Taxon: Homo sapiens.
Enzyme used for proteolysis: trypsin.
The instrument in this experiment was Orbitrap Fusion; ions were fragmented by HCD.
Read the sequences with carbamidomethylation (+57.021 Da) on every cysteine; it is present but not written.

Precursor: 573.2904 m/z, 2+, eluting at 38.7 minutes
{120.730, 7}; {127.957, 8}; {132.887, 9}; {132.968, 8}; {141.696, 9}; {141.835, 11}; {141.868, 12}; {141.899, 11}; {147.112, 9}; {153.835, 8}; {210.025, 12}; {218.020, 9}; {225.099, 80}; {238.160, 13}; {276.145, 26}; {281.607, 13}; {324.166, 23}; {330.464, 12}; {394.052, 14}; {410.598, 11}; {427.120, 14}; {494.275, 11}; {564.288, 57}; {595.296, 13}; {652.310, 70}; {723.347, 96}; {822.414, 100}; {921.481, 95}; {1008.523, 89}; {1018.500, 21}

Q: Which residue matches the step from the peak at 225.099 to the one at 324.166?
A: The difference is 99.067, which corresponds to valine (V), residue mass 99.068.

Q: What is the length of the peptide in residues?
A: A total of 13 residues.

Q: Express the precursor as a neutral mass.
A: (m/z − 1.00728) × 2 = 1144.566 Da.

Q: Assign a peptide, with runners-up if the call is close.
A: HSVVAGGGGGEGR(+6) - almost certain

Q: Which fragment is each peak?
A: 225.099 b2; 238.160 y2; 324.166 b3; 494.275 b5; 564.288 precursor-H2O(2+); 595.296 y7; 652.310 y8; 723.347 y9; 822.414 y10; 921.481 y11; 1008.523 y12

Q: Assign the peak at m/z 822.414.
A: The peak at m/z 822.414 is y10: the last 10 residues (VAGGGGGEGR), charge 1+.

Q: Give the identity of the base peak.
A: m/z 822.414 is y10: the last 10 residues (VAGGGGGEGR), charge 1+.